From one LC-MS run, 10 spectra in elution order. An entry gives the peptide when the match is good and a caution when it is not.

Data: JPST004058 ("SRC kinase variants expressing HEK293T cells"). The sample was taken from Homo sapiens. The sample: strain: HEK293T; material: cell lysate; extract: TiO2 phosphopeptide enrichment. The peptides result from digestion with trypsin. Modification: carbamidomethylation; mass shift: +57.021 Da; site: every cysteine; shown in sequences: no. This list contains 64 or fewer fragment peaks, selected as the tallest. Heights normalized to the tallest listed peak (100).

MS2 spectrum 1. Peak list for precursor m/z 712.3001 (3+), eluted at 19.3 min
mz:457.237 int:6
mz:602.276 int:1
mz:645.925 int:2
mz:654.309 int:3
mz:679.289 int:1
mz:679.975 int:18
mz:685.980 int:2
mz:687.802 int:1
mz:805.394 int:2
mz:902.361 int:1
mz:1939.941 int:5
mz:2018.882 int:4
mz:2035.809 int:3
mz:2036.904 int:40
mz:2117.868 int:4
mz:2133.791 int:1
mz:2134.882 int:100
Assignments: 2134.882 = precursor, 457.237 = y7(2+), 654.309 = y10(2+), 2035.809 = y16, 902.361 = y14(2+)
Sequences that fit:
  VTMEEAS(ph)RGT(ph)PCERPVR: probable
  VT(ph)MEEASRGT(ph)PCERPVR: outside chance
The peaks do not settle the modification site.

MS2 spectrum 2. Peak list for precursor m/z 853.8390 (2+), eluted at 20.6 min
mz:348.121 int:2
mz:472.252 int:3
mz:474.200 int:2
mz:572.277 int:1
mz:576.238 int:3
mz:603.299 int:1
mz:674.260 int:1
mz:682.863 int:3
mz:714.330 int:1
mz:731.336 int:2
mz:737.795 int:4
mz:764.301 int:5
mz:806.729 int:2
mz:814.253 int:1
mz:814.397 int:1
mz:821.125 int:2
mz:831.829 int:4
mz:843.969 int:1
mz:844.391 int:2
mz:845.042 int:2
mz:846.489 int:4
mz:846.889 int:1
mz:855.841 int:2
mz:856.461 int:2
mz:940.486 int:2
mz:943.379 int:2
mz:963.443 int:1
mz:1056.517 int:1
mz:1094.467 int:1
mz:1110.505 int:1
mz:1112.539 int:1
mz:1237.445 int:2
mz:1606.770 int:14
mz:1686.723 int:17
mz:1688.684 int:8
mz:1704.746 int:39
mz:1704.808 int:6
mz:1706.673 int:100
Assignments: 1706.673 = precursor, 764.301 = b7, 737.795 = y12(2+), 472.252 = y4, 943.379 = y7, 348.121 = b3, 603.299 = y5
Sequences that fit:
  TMDAGCKPY(ph)MAPER: probable

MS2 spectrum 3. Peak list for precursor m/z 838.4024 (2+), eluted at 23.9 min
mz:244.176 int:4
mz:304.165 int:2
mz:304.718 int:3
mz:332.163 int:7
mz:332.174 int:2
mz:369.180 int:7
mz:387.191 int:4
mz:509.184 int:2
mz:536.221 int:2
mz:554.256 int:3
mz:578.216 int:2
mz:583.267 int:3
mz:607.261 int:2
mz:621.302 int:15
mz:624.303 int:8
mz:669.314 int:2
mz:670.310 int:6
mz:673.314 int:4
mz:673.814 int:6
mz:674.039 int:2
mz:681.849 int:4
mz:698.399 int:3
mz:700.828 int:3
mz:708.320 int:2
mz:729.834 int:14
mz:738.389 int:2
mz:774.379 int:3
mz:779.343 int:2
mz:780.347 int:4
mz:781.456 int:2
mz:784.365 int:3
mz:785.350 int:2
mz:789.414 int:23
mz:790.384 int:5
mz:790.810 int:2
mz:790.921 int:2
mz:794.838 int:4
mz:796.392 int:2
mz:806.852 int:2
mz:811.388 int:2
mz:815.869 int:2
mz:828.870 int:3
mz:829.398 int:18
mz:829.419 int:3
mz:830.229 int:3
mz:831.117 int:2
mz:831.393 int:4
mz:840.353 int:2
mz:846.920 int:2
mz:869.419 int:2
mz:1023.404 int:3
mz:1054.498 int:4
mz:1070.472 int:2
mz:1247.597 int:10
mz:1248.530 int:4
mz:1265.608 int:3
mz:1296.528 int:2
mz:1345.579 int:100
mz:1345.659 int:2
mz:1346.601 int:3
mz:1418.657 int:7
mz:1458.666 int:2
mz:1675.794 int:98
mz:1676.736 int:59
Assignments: 1675.794 = precursor, 789.414 = precursor-H3PO4(2+), 829.398 = precursor-H2O(2+), 621.302 = y5, 369.180 = b3-H2O, 1418.657 = y13, 670.310 = b6, 790.384 = y7-NH3, 387.191 = b3, 780.347 = b7-H2O, 700.828 = y13-H2O(2+), 708.320 = b13-NH3(2+)
Sequences that fit:
  EKEPGEQASVPLS(ph)PK: probable
  EKEPGEQAS(ph)VPLSPK: outside chance
The peaks do not settle the modification site.

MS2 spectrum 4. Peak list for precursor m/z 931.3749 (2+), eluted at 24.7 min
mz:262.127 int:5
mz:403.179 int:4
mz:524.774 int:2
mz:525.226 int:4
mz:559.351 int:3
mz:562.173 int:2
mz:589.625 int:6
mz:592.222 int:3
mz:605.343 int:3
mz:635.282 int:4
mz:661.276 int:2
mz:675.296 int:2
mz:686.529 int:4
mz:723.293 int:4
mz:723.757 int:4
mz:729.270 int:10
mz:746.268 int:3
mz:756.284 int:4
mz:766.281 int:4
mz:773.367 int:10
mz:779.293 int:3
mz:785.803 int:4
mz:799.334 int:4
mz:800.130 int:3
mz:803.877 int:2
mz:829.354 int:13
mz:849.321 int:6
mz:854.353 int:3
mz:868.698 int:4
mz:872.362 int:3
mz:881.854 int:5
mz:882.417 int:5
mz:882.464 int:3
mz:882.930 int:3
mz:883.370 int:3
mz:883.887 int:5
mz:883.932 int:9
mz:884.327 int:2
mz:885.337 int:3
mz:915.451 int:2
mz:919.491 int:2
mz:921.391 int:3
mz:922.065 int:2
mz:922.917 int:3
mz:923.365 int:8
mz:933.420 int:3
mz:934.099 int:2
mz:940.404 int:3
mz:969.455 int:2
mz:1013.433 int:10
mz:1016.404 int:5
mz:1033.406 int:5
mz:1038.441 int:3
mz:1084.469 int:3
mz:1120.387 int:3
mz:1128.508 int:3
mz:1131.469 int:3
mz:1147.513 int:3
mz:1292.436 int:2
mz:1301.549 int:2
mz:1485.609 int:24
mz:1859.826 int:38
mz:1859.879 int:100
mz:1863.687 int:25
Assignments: 1485.609 = y14, 829.354 = y7, 1013.433 = y9, 849.321 = b8, 1033.406 = b10, 1084.469 = y10
Sequences that fit:
  FNDPSGCAPSPGAY(ph)DVK: probable

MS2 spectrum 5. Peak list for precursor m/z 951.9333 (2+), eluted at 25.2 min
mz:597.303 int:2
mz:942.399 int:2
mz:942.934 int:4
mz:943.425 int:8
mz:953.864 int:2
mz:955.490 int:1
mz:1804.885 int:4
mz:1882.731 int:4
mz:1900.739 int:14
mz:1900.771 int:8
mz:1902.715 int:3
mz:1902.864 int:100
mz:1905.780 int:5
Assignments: 1902.864 = precursor, 943.425 = precursor-NH3(2+), 942.934 = precursor-H2O(2+), 597.303 = b5, 955.490 = y9
Sequences that fit:
  ERVPDS(ph)PSPAPSLEEGR: outside chance
  ERVPDSPS(ph)PAPSLEEGR: outside chance
The peaks do not settle the modification site.

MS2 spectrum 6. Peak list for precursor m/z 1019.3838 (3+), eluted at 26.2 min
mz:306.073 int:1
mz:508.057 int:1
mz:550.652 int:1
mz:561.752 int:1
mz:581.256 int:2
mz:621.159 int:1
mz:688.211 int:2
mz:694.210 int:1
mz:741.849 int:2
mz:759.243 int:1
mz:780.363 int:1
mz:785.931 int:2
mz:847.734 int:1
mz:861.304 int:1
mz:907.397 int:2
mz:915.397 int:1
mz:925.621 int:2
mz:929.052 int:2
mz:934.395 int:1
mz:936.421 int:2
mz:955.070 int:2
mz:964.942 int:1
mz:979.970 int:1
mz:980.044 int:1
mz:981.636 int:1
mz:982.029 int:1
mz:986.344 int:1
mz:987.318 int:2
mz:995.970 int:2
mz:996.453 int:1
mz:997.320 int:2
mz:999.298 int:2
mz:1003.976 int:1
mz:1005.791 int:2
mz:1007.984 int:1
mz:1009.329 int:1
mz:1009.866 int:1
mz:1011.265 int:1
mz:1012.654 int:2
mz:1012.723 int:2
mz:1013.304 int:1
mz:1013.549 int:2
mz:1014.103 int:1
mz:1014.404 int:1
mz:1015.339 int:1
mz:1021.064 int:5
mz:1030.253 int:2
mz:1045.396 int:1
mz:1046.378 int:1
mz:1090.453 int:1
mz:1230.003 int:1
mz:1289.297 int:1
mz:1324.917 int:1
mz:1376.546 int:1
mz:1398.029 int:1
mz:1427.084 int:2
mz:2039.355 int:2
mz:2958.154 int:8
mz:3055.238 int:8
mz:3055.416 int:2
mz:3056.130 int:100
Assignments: 3056.130 = precursor, 1376.546 = y22(2+), 1014.404 = y8, 621.159 = b5
Sequences that fit:
  S(ph)HSDNDRPNCSWNTQYSSAY(ph)YTSR: outside chance
  S(ph)HSDNDRPNCSWNTQYSSAYY(ph)TSR: outside chance
  S(ph)HSDNDRPNCSWNTQYSSAYYTS(ph)R: outside chance
  S(ph)HSDNDRPNCSWNTQYSS(ph)AYYTSR: outside chance
The peaks do not settle the modification site.

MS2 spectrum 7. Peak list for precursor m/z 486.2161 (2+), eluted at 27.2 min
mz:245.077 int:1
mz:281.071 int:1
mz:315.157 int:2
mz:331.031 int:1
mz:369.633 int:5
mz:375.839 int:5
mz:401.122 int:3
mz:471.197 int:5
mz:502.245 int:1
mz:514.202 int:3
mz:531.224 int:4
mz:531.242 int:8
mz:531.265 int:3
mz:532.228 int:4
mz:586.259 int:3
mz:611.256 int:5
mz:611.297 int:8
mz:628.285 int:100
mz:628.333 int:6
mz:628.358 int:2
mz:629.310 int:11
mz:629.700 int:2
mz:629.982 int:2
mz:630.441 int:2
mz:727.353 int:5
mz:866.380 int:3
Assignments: 628.285 = y4, 727.353 = y5, 611.256 = y4-NH3, 531.224 = y3, 514.202 = y3-NH3, 245.077 = b2
Sequences that fit:
  DEVPY(ph)LR: probable

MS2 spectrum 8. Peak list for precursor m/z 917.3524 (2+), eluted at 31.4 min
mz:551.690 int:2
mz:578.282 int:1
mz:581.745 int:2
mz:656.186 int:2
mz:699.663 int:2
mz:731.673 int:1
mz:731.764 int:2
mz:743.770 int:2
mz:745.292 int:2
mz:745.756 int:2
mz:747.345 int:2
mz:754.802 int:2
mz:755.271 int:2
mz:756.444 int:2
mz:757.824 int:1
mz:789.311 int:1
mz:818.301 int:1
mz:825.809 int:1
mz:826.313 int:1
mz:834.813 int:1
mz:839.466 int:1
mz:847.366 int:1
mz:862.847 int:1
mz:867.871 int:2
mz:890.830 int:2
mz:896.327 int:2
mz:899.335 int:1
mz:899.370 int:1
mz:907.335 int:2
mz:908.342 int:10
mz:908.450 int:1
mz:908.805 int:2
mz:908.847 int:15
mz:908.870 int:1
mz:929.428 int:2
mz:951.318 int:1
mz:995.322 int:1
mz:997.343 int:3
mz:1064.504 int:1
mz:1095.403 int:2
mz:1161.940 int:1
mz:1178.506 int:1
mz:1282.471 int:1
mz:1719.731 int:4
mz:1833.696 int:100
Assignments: 1833.696 = precursor, 908.847 = precursor-NH3(2+), 908.342 = precursor-H2O(2+), 656.186 = y4, 754.802 = b12(2+), 834.813 = b13(2+), 826.313 = b13-H2O(2+) iso1, 995.322 = y7, 1178.506 = b10, 825.809 = b13-H2O(2+)
Sequences that fit:
  EESAHWVTHTSY(ph)CF: uncertain
  EESAHWVTHTS(ph)YCF: outside chance
The peaks do not settle the modification site.

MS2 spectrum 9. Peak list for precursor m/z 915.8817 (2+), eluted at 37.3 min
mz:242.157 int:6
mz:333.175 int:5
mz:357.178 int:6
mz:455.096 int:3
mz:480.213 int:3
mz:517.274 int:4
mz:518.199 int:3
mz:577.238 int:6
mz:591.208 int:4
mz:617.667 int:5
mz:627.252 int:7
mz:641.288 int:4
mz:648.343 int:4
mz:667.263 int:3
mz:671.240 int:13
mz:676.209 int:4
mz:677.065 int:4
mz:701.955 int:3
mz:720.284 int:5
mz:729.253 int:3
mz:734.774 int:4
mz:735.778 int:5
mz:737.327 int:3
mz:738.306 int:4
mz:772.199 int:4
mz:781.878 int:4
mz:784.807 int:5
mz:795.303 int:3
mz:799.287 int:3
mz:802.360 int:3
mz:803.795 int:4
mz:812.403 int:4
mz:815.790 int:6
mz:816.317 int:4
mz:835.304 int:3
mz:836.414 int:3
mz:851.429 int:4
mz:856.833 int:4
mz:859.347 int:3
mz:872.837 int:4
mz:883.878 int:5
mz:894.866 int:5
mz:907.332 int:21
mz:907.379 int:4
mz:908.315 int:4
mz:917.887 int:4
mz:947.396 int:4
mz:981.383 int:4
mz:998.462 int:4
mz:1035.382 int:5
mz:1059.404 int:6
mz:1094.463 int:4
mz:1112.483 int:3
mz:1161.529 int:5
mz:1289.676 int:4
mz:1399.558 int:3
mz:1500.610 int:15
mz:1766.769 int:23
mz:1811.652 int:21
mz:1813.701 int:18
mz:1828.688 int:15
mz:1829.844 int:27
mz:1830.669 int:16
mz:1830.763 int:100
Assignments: 1830.763 = precursor, 671.240 = b5, 357.178 = b3, 720.284 = y6-NH3, 333.175 = y3, 947.396 = b7, 907.379 = precursor-NH3(2+), 1094.463 = b8, 859.347 = y13(2+), 737.327 = y6, 795.303 = y12(2+), 480.213 = y4
Sequences that fit:
  LQDAY(ph)YIFQEM(ox)ADK: probable
  LQDAYY(ph)IFQEM(ox)ADK: outside chance
The peaks do not settle the modification site.

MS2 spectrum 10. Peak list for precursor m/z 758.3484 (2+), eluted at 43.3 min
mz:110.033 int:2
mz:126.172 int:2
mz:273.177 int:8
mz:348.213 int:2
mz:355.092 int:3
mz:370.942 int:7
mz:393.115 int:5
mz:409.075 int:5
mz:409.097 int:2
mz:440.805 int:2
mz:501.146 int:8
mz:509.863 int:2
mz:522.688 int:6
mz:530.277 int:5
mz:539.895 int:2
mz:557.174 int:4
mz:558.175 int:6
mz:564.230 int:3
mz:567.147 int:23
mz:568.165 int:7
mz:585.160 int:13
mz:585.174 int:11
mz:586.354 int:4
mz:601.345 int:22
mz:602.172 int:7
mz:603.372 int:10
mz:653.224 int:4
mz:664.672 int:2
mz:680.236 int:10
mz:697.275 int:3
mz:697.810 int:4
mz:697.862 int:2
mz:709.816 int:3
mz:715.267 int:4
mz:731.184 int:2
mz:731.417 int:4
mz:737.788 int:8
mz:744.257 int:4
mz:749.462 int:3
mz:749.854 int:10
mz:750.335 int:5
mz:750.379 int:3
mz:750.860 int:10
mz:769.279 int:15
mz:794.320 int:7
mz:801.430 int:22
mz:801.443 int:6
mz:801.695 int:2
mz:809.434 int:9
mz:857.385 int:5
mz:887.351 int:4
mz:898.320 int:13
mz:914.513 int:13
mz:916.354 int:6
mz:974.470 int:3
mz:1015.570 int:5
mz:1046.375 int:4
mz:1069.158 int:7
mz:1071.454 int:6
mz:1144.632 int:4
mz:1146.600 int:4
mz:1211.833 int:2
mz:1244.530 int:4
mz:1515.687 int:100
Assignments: 1515.687 = precursor, 601.345 = y5, 801.430 = y7, 769.279 = b6-NH3, 585.160 = b4-NH3, 914.513 = y8, 898.320 = b7-NH3, 501.146 = b3, 1015.570 = y9, 1244.530 = b10, 1046.375 = b8, 715.267 = b5
Sequences that fit:
  QY(ph)ETLAEMVVPR: secure